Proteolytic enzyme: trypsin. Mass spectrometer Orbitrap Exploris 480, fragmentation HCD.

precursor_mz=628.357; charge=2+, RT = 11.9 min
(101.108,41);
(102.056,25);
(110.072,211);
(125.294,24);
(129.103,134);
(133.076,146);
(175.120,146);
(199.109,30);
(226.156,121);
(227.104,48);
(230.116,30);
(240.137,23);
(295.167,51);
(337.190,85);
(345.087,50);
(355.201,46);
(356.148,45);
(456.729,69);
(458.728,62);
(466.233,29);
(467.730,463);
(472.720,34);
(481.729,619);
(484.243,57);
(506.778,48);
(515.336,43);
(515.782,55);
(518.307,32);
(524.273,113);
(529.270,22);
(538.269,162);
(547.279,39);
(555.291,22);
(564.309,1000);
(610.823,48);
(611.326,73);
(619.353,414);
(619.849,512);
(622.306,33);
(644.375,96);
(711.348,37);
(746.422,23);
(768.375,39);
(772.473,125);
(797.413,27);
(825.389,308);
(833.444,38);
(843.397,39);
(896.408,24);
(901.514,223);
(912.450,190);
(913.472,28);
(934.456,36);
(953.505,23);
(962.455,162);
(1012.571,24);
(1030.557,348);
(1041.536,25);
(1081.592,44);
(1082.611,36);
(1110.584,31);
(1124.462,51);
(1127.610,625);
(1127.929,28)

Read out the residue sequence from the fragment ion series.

The uncharged mass of the precursor at m/z 628.357 (2+) is 1254.699 Da.

Reading from the C-terminal end, the y series starts at water plus a proton (19.018):
y1 175.120: +156.102 = R
y 515.336: +340.216 = a gap, not read here
y 644.375: +129.039 = E
y 772.473: +128.098 = K
y 901.514: +129.041 = E
y 1030.557: +129.043 = E
y 1127.610: +97.053 = P
Going from the last y ion to the whole peptide (MH+): 128.10 = K

b series read N-terminus first; origin at a proton (1.007):
b2 226.156: +225.149 = perhaps K + P (order unknown)
b3 355.201: +129.045 = E
b4 484.243: +129.042 = E
b 1081.592: +597.349 = a gap, not read here
Beyond the last b ion, up to the whole peptide (MH+, less water): 156.10 = R

So far the sequence reads KPEEKE[340.216]R, with masses in place of the unread parts.

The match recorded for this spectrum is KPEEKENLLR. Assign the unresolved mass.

NLL accounts for the 340.216 gap (calc. 340.211).
Whole peptide: calculated 1254.693 Da, measured 1254.699.

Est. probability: 99%
Peak assignments:
  101.108 a1
  102.056 imm. E
  175.120 y1
  199.109 internal PE-CO
  226.156 b2
  227.104 internal PE
  337.190 b3-H2O
  355.201 b3
  356.148 internal PEE
  466.233 b4-H2O
  484.243 b4
  506.778 y8-H2O^2+
  515.336 y4
  515.782 y8^2+
  564.309 y9^2+
  619.353 parent-H2O^2+
  619.849 parent-NH3^2+
  644.375 y5
  772.473 y6
  901.514 y7
  1030.557 y8
  1081.592 b9
  1110.584 y9-NH3
  1127.610 y9